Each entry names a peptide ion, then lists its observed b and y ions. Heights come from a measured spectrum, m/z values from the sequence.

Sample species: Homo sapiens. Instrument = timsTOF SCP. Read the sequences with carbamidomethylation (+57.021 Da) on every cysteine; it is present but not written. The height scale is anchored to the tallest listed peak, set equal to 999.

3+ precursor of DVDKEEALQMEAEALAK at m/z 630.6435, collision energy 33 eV
402.271 939 y4
680.308 999 b12++
731.393 554 y7
787.347 674 b7
862.434 229 y8

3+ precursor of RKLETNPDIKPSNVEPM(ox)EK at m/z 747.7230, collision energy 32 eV
477.754 999 b8++
520.244 798 y4
534.296 567 b9++
598.343 440 b10++
748.355 75 y6
750.374 343 y13++
861.463 679 b15++
954.500 261 b8

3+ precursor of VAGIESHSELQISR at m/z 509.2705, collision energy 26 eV
228.134 348 b3
262.151 280 y2
485.259 641 y8++
503.294 559 y4
528.775 568 y9++
593.297 500 y10++
616.378 339 y5
678.349 999 y12++
694.352 307 b7
713.868 898 y13++
745.420 390 y6
832.452 390 y7
969.511 257 y8
1023.511 371 b10
1056.543 229 y9
1185.586 183 y10

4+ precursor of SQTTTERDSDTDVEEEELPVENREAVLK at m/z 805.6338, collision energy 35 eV
418.193 536 b4
577.830 427 y10++
634.372 710 y11++
763.415 999 y13++
783.332 481 b14++
827.936 788 y14++
829.489 54 y7
892.457 831 y15++
976.896 265 b17++

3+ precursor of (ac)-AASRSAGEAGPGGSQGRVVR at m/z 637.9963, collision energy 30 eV
428.225 990 b4
506.786 760 y10++
570.815 999 y12++
699.366 858 y15++
772.358 716 b8
900.417 477 b10

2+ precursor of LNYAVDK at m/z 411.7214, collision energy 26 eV
262.140 549 y2
361.208 999 y3
391.198 390 b3
432.245 800 y4
595.309 648 y5
709.352 390 y6

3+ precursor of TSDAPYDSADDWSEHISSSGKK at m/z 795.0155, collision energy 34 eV
304.114 679 b3
375.151 666 b4
472.204 570 b5
593.325 577 y6
738.342 999 y13++
773.860 717 y14++
817.376 647 y15++
874.890 461 y16++
956.421 717 y17++
1004.948 634 y18++
1097.980 205 y20++

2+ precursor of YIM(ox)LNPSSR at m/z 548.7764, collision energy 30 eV
424.190 295 b3
446.236 519 y4
560.279 999 y5
673.363 551 y6
820.398 320 y7
933.482 819 y8